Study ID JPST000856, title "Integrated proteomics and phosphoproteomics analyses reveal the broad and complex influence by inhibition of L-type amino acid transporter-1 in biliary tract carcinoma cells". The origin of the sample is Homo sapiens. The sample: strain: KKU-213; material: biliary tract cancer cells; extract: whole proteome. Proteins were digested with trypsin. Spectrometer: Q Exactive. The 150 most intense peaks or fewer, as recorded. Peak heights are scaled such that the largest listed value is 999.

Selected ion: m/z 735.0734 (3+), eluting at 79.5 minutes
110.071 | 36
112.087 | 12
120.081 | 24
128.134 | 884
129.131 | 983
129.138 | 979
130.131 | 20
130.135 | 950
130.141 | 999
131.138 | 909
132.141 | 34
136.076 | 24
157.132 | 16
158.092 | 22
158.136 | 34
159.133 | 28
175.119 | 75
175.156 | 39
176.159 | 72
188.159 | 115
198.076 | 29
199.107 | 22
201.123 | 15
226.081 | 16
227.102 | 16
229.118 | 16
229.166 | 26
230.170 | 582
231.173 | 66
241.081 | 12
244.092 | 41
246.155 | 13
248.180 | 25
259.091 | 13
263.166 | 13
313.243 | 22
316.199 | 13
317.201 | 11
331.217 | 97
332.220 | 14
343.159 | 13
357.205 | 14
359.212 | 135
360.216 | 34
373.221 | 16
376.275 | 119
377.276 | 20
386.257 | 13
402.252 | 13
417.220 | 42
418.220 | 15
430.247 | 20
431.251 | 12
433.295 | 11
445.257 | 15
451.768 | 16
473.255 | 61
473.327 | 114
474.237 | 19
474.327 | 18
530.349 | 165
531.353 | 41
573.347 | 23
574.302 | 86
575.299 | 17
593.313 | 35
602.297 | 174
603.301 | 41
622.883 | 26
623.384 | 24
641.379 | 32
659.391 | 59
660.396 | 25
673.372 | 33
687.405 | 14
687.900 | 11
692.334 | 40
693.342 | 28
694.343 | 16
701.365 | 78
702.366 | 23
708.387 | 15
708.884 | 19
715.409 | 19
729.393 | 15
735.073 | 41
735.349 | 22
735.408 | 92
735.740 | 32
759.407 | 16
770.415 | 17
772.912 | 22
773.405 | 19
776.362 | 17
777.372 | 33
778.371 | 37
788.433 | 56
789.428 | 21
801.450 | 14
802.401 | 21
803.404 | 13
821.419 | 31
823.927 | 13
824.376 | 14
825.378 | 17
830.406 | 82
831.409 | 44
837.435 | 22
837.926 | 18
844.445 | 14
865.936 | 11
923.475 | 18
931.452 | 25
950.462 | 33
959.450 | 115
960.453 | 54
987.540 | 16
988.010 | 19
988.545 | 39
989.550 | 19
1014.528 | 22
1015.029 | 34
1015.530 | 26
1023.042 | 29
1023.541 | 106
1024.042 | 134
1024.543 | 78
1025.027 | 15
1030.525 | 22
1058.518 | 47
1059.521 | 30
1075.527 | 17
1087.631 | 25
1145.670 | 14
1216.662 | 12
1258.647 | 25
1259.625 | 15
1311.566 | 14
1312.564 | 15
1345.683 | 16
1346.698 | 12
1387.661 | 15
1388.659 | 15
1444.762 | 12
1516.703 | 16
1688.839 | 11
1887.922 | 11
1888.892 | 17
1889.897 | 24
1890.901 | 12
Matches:
  [TMT6plex]-ENEVEEVK[TMT6plex]EEGPK[TMT6plex] - 99%
Molecular formula: C87[13C]12H162N19[15N]3O33 | Monoisotopic mass: 2202.1988 Da | Error: -0.2 ppm | Explained intensity: 78% | Bonds covered: 12 of 12 | Organism: Homo sapiens | Order not shown by the fragments: none
Assigned peaks:
reporter 128.134
reporter 129.131
reporter 129.138
reporter 130.131
reporter 130.135
reporter 130.141
reporter 131.138
reporter isotope 132.141
cleaved tag 230.170
cleaved tag isotope 231.173
a1 331.217
a1 isotope 332.220
internal NEV 343.159
b1 359.212
b1 isotope 360.216
y1 376.275
y1 isotope 377.276
a2 445.257
b2 473.255
y2 473.327
y2 isotope 474.327
y3 530.349
y3 isotope 531.353
y6++ 573.347
a3 574.302
b3 602.297
b3 isotope 603.301
y7++ 622.883
y7++ isotope 623.384
y4-H2O 641.379
y4 659.391
y4 isotope 660.396
a4 673.372
y8++ 687.405
b4 701.365
b4 isotope 702.366
b8++ 708.387
b8++ isotope 708.884
precursor-NH3+++ 729.393
precursor+++ 735.073
precursor+++ isotope 735.408
precursor+++ 2nd isotope 735.740
b9++ 772.912
y5 788.433
b5 830.406
b5 isotope 831.409
b10++ 837.435
b11++ 865.936
a6 931.452
b6 959.450
b6 isotope 960.453
a7 1030.525
b7 1058.518
b7 isotope 1059.521